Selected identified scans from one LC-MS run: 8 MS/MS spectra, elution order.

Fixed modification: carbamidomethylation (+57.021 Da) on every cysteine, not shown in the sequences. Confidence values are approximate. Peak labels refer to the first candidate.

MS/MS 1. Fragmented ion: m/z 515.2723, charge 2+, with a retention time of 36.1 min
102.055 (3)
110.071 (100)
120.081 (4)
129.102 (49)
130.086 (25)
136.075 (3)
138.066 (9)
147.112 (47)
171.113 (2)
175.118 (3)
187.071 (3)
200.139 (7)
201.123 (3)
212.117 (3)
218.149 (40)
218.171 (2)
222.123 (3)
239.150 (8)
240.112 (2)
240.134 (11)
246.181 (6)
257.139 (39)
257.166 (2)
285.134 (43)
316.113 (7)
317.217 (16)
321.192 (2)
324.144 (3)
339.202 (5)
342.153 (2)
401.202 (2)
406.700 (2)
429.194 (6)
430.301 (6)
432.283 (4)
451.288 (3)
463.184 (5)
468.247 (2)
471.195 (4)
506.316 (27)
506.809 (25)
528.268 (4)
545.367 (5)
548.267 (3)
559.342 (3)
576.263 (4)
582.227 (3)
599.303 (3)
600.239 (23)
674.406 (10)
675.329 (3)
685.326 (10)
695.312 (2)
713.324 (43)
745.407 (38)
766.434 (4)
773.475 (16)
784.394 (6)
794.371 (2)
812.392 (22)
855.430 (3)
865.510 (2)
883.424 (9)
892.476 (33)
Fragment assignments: 147.11 (y1 +K), 218.15 (y2 +A), 317.22 (y3 +V), 430.30 (y4 +I), 559.34 (y5 +E), 745.41 (y7 +GE), 892.48 (y8 +F), 285.13 (b2 +HF), 342.15 (b3 +G), 471.20 (b4 +E), 600.24 (b5 +E), 713.32 (b6 +I), 812.39 (b7 +V), 406.70 (b7 2+), 883.42 (b8 +A), 129.10 (y1-H2O), 130.09 (y1-NH3), 200.14 (y2-H2O), 201.12 (y2-NH3), 324.14 (b3-H2O), 582.23 (b5-H2O), 695.31 (b6-H2O), 257.14 (a2), 685.33 (a6), 784.39 (a7), 855.43 (a8), 171.11 (internal VA), 187.07 (internal GE), 316.11 (internal GEE), 429.19 (internal GEEI), 463.18 (internal FGEE), 102.06 (E immonium), 110.07 (H immonium), 120.08 (F immonium)
Match: HFGEEIVAK (confidence 99%)
Probable second peptide in the scan: QKVELSVVK [z=2] - 246.18 (y2), 432.28 (y4), 545.37 (y5), 674.41 (y6), 773.48 (y7)

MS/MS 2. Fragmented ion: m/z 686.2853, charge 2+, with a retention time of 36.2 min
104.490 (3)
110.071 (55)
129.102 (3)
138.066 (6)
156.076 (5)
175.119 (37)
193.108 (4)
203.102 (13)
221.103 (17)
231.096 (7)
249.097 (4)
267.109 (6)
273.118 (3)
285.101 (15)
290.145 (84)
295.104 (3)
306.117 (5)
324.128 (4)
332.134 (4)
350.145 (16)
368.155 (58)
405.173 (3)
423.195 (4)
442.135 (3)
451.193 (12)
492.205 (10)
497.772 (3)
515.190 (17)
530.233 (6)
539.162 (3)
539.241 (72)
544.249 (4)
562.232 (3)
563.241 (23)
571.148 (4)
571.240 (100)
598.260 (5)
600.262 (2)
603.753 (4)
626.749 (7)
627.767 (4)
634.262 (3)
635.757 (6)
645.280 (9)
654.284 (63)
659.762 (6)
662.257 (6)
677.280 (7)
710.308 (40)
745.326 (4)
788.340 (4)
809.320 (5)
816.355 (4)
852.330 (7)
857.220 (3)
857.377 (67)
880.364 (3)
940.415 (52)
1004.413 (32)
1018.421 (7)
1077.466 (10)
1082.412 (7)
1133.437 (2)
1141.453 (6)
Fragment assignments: 175.12 (y1 +R), 290.15 (y2 +D), 405.17 (y3 +D), 492.21 (y4 +S), 563.24 (y5 +A), 710.31 (y6 +F), 857.38 (y7 +F), 1004.41 (y8 +M[+15.9949]), 571.24 (y9 2+ +H), 635.76 (y10 2+ +E), 231.10 (b2 +TE), 368.16 (b3 +H), 515.19 (b4 +M[+15.9949]), 662.26 (b5 +F), 809.32 (b6 +F), 880.36 (b7 +A), 1082.41 (b9 +SD), 273.12 (y2-NH3), 940.42 (y8-CH4SO), 1077.47 (y9-CH4SO), 539.24 (y9-CH4SO 2+), 562.23 (y9-H2O 2+), 626.75 (y10-H2O 2+), 350.15 (b3-H2O), 451.19 (b4-CH4SO), 598.26 (b5-CH4SO), 745.33 (b6-CH4SO), 1018.42 (b9-CH4SO), 203.10 (a2), 634.26 (a5), 654.28 (p-CH4SO 2+), 677.28 (p-H2O 2+), 249.10 (internal EH-H2O), 267.11 (internal EH), 285.10 (internal HM[+15.9949]), 110.07 (H immonium)
Match: TEHM[+15.9949]FFASDDR (confidence 99%)

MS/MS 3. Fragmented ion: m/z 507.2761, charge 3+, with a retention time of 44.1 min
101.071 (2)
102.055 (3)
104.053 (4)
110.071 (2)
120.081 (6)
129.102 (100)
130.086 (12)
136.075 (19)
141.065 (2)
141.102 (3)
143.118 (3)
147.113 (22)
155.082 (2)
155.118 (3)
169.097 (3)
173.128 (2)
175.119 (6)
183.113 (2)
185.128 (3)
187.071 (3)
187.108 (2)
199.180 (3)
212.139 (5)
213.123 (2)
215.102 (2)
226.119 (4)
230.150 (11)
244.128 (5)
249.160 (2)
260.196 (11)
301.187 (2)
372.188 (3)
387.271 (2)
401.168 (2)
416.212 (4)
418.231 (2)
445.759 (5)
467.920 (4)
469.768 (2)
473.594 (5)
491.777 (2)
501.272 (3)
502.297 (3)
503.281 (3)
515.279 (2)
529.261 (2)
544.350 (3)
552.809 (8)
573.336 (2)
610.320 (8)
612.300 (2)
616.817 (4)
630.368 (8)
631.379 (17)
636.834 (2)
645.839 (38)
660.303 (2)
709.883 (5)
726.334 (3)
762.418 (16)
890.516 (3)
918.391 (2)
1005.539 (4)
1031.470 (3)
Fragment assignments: 147.11 (y1 +K), 260.20 (y2 +I), 544.35 (y5 +NGL), 631.38 (y6 +S), 762.42 (y7 +M), 890.52 (y8 +K), 445.76 (y8 2+), 1005.54 (y9 +D), 552.81 (y10 2+ +V), 610.32 (y11 2+ +D), 645.84 (y12 2+ +A), 709.88 (y13 2+ +K), 473.59 (y13 3+), 230.15 (b2 +TK), 301.19 (b3 +A), 416.21 (b4 +D), 515.28 (b5 +V), 129.10 (y1-H2O), 130.09 (y1-NH3), 636.83 (y12-H2O 2+), 212.14 (b2-H2O), 213.12 (b2-NH3), 612.30 (b6-H2O), 501.27 (p-H2O 3+), 187.07 (internal AD), 187.11 (internal DV-CO), 215.10 (internal DV), 244.13 (internal DK), 372.19 (internal SNGL), 401.17 (internal ADVD), 104.05 (M immonium)
Match: TKADVDKMSNGLIK (confidence 99%)

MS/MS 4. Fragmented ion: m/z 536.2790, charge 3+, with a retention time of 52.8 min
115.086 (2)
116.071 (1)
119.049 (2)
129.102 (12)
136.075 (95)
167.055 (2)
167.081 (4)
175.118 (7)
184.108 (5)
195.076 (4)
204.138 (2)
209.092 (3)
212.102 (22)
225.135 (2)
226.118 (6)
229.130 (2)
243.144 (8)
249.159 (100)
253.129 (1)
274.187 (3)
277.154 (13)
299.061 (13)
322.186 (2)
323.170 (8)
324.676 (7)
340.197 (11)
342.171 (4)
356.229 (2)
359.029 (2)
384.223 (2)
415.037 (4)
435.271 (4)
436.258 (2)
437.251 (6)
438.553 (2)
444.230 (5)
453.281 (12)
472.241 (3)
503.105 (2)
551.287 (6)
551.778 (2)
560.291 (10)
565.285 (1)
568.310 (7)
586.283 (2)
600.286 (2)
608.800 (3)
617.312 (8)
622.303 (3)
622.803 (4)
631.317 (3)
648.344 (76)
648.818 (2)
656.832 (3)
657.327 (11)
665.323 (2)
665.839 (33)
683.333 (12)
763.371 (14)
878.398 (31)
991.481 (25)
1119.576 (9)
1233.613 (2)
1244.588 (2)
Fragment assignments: 175.12 (y1 +R), 274.19 (y2 +V), 437.25 (y3 +Y), 551.29 (y4 +N), 648.34 (y5 +P), 324.68 (y5 2+), 763.37 (y6 +D), 878.40 (y7 +D), 991.48 (y8 +I), 1119.58 (y9 +K), 560.29 (y9 2+), 1233.61 (y10 +N), 617.31 (y10 2+), 665.84 (y11 2+ +P), 444.23 (y11 3+), 277.15 (b2 +YI), 631.32 (y5-NH3), 551.78 (y9-NH3 2+), 608.80 (y10-NH3 2+), 656.83 (y11-H2O 2+), 657.33 (y11-NH3 2+), 249.16 (a2), 184.11 (internal PN-CO), 212.10 (internal PN), 243.14 (internal NK), 340.20 (internal PNK), 356.23 (internal NKI), 453.28 (internal IPNK), 472.24 (internal KIDD), 568.31 (internal PNKID), 683.33 (internal PNKIDD), 136.08 (Y immonium)
Match: YIPNKIDDPNYVR (confidence 99%)

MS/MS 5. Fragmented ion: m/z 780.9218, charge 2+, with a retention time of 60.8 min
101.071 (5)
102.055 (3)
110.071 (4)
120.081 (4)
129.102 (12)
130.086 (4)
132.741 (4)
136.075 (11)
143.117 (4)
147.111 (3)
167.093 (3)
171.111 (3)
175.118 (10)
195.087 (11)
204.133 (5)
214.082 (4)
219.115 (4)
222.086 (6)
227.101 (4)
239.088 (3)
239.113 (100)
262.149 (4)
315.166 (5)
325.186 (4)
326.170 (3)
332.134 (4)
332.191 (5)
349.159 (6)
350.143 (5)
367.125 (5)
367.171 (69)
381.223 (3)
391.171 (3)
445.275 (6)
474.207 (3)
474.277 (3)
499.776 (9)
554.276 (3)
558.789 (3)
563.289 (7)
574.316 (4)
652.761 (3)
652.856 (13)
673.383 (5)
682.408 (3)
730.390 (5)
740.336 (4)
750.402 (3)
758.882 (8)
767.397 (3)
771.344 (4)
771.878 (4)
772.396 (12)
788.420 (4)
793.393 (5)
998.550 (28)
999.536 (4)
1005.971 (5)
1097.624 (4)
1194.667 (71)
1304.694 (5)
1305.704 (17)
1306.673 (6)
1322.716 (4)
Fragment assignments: 147.11 (y1 +K), 204.13 (y2 +G), 332.19 (y3 +Q), 445.28 (y4 +L), 574.32 (y5 +E), 673.38 (y6 +V), 788.42 (y7 +D), 998.55 (y9 +PL), 499.78 (y9 2+), 1097.62 (y10 +V), 1194.67 (y11 +P), 1322.72 (y12 +Q), 730.39 (y13 2+ +H), 239.11 (b2 +TH), 367.17 (b3 +Q), 563.29 (b5 +PV), 558.79 (b10 2+), 129.10 (y1-H2O), 130.09 (y1-NH3), 315.17 (y3-NH3), 1305.70 (y12-NH3), 652.86 (y12-H2O 2+), 349.16 (b3-H2O), 350.14 (b3-NH3), 772.40 (p-NH3 2+), 325.19 (internal QPV), 326.17 (internal PLD), 554.28 (internal PLDVE), 101.07 (Q immonium), 102.06 (E immonium), 110.07 (H immonium)
Match: THQPVPLDVELQGK (confidence 99%)

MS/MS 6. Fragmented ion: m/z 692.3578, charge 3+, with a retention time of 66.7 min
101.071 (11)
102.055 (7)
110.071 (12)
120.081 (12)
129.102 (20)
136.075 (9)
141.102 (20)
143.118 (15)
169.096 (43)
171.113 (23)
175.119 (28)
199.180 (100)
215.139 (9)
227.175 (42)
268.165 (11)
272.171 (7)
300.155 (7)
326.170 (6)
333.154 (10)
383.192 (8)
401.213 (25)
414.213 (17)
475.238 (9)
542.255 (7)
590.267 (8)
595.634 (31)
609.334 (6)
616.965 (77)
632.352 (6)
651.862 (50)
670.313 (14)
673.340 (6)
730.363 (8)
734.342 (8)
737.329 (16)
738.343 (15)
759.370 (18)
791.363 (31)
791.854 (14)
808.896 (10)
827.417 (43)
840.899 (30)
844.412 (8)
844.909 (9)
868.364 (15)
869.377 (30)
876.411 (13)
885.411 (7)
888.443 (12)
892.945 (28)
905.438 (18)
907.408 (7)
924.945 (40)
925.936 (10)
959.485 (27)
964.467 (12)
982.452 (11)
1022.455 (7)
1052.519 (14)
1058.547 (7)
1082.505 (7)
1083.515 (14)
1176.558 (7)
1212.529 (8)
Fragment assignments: 175.12 (y1 +R), 272.17 (y2 +P), 673.34 (y5 +CLQ), 730.36 (y6 +G), 827.42 (y7 +P), 414.21 (y7 2+), 964.47 (y8 +H), 670.31 (y11 2+ +VEM[+15.9949]), 734.34 (y12 2+ +Q), 791.36 (y13 2+ +N), 840.90 (y14 2+ +V), 876.41 (y15 2+ +A), 924.95 (y16 2+ +P), 616.97 (y16 3+), 227.18 (b2 +II), 1176.56 (y10-CH4SO), 759.37 (y13-CH4SO 2+), 808.90 (y14-CH4SO 2+), 844.41 (y15-CH4SO 2+), 892.95 (y16-CH4SO 2+), 199.18 (a2), 268.17 (internal PAV), 609.33 (internal PAVNQV), 101.07 (Q immonium), 102.06 (E immonium), 110.07 (H immonium), 844.91 (y15-CH4SO 2+ 13C)
Match: IIPAVNQVEM[+15.9949]HPGCLQPR (confidence 99%)
Probable second peptide in the scan: FGQFGGQYVPER [z=2] - 333.15 (b3), 401.21 (y3), 905.44 (y8), 1052.52 (y9)

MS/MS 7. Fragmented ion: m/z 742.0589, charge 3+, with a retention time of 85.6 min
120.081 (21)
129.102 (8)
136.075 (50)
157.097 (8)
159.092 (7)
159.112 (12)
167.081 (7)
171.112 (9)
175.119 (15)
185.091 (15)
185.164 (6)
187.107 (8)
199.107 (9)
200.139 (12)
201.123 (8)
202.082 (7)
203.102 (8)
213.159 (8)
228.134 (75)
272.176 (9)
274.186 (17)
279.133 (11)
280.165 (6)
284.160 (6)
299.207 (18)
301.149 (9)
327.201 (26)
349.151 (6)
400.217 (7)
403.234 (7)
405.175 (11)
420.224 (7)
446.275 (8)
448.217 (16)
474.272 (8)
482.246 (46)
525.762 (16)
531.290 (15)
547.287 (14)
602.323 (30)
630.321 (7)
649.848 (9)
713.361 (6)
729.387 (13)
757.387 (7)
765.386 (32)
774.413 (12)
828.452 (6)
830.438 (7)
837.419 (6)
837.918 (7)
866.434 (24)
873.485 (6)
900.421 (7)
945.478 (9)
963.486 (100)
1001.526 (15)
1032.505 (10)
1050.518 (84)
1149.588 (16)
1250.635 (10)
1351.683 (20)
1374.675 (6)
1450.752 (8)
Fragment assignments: 175.12 (y1 +R), 274.19 (y2 +V), 531.29 (y4 +QE), 602.32 (y5 +A), 765.39 (y6 +Y), 866.43 (y7 +T), 963.49 (y8 +P), 482.25 (y8 2+), 1050.52 (y9 +S), 525.76 (y9 2+), 1149.59 (y10 +V), 1250.64 (y11 +T), 1351.68 (y12 +T), 1450.75 (y13 +V), 228.13 (b3 +GGI), 327.20 (b4 +V), 474.27 (b5 +F), 774.41 (b8 +SNV), 873.49 (b9 +V), 945.48 (y8-H2O), 1032.51 (y9-H2O), 757.39 (b8-NH3), 200.14 (a3), 299.21 (a4), 446.28 (a5), 157.10 (internal SP-CO), 159.11 (internal VS-CO), 167.08 (internal SP-H2O), 171.11 (internal GI), 185.09 (internal SP), 185.16 (internal IV-CO), 187.11 (internal VS), 199.11 (internal PT), 201.12 (internal VT), 202.08 (internal SN), 203.10 (internal TT), 213.16 (internal IV), 284.16 (internal VSP), 301.15 (internal SNV), 349.15 (internal FSN), 400.22 (internal SNVV), 448.22 (internal VFSN), 120.08 (F immonium), 136.08 (Y immonium)
Match: GGIVFSNVVTTVSPTYAQEVR (confidence 99%)

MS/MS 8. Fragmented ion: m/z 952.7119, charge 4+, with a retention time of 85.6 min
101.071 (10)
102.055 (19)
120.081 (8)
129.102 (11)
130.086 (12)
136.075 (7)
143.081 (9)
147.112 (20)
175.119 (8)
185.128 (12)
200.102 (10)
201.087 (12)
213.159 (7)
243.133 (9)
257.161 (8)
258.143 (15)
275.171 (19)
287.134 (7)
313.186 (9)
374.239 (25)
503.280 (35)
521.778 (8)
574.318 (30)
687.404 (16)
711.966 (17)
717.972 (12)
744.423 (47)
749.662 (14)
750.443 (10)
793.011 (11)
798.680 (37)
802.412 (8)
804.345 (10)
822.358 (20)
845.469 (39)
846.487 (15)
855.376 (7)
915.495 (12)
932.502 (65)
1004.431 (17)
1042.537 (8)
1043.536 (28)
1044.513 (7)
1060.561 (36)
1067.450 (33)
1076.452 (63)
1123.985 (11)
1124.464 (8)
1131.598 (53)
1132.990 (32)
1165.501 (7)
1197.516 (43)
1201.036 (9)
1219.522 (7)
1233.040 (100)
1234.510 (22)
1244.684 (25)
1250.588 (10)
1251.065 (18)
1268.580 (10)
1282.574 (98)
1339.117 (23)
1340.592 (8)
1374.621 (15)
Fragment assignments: 147.11 (y1 +K), 275.17 (y2 +Q), 374.24 (y3 +V), 503.28 (y4 +E), 574.32 (y5 +A), 687.40 (y6 +L), 744.42 (y7 +G), 845.47 (y8 +T), 932.50 (y9 +S), 1060.56 (y10 +Q), 1131.60 (y11 +A), 1244.68 (y12 +I), 143.08 (b2 +AA), 287.13 (b4 +SG), 804.35 (b15 2+), 1004.43 (b19 2+), 1076.45 (b21 2+ +GS), 717.97 (b21 3+), 1132.99 (b22 2+ +I), 1197.52 (b23 2+ +E), 798.68 (b23 3+), 1233.04 (b24 2+ +A), 822.36 (b24 3+), 1282.57 (b25 2+ +V), 855.38 (b25 3+), 1339.12 (b26 2+ +I), 1374.62 (b27 2+ +A), 129.10 (y1-H2O), 130.09 (y1-NH3), 257.16 (y2-H2O), 258.14 (y2-NH3), 1043.54 (y10-NH3), 521.78 (y10-H2O 2+), 1067.45 (b21-H2O 2+), 1123.99 (b22-H2O 2+), 185.13 (internal IA), 200.10 (internal AQ), 201.09 (internal AE), 213.16 (internal VI), 243.13 (internal IE), 313.19 (internal IAQ), 101.07 (Q immonium), 102.06 (E immonium), 120.08 (F immonium), 136.08 (Y immonium)
Match: AASGEPM[+15.9949]HAESGYFRPTSDGSIEAVIAQSTGLAEVQK (confidence 99%)

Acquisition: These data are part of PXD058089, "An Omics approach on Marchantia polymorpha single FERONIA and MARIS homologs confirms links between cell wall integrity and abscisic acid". Sampled organism(s): Marchantia polymorpha. Sample conditions: run type: fraction series; material: thallus with rhizoids; pooled conditions: Tak-1, Tak-2, Mpfer-1, Mpmri-1; extract: strong cation exchange fractionation; fraction: SCX fraction 8. Digested with trypsin. Instrument: Q Exactive Plus (fragmentation by HCD).